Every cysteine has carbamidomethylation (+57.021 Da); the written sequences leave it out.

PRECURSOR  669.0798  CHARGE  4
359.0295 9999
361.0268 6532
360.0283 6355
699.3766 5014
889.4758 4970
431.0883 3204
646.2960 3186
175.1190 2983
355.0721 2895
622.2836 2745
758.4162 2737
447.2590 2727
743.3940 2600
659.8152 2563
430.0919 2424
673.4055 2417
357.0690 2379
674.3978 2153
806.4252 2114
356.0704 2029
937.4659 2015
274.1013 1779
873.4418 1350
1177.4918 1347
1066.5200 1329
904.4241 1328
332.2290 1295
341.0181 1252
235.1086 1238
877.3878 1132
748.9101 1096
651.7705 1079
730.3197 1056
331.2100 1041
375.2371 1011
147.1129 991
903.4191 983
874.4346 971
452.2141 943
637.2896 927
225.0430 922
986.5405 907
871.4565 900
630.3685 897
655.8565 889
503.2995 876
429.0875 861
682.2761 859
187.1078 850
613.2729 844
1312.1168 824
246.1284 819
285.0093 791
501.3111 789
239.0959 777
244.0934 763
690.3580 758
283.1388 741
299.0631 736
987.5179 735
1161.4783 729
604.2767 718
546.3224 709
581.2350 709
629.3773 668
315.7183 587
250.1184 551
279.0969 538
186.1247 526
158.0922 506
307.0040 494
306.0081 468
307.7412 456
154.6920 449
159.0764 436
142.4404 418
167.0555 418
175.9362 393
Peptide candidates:
* YDSAHGVFNADVSTEGHNLIVN[Deamidated]GKK: 90%
PTMs: deamidation on N22; Bond coverage: 11 of 24; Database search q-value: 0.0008; Protein: Glyceraldehyde-3-phosphate dehydrogenase (B9G79_13380, A0A1Z3NAJ6); Residues: 46-70; Observed mass: 2672.290 Da; Stretches of unproven order: Y1-D2, S3-V7, N9-A10, T14-I20, G23-K24
Peaks accounted for:
147.1129,y1
279.0969,b2
332.2290,y3
447.2590,y4
546.3224,y5
655.8565,y12²⁺
690.3580,y13-H2O²⁺
699.3766,y13²⁺
730.3197,b7
748.9101,y14²⁺
806.4252,y15²⁺
877.3878,b8
1177.4918,b11

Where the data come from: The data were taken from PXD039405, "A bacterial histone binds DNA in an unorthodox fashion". The study tests whether the histone-fold protein Bd0055 is an abundant chromatin component in the predatory bacterium Bdellovibrio bacteriovorus. Label-free proteomics was done on whole cell extracts of attack-phase cells and on sucrose-gradient fractions (soluble top fraction versus nucleoid fraction) to measure protein abundance and nucleoid enrichment. This deposit holds whole cell extract runs and top-fraction runs, each in duplicate. The sample: organism: Bdellovibrio bacteriovorus; material: cells; extract: whole cell extract; method: Q Exactive, HCD, 120 min gradient. The protease used was trypsin. The fragments were produced by HCD.